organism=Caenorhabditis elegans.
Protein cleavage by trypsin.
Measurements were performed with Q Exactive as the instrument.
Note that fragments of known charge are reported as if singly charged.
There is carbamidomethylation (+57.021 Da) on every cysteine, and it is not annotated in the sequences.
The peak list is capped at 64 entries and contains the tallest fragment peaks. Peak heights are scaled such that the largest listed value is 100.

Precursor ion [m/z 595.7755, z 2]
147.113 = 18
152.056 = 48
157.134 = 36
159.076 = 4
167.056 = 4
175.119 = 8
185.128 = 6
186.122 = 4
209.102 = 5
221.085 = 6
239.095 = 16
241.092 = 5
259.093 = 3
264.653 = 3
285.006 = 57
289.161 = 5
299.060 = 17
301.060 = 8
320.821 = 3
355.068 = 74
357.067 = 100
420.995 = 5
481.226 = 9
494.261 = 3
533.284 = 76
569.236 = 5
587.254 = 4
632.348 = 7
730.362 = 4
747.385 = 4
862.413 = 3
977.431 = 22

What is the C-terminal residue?
Arginine, symbol R.

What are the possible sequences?
VNDDDVPFGGR
Assignment confidence: 0.99
Alternative assignments: -

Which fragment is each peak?
175.119 = y1, 186.122 = a2, 289.161 = y3, 533.284 = y5, 587.254 = prec-NH3^2+, 632.348 = y6, 747.385 = y7, 862.413 = y8, 977.431 = y9

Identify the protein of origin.
NUC153 domain-containing protein (nol-10, Q19974), residues 684 to 694.

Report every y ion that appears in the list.
y1, y3, y5, y6, y7, y8 and y9.

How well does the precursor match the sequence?
The error is +0.1 ppm, given a calculated m/z of 595.7755.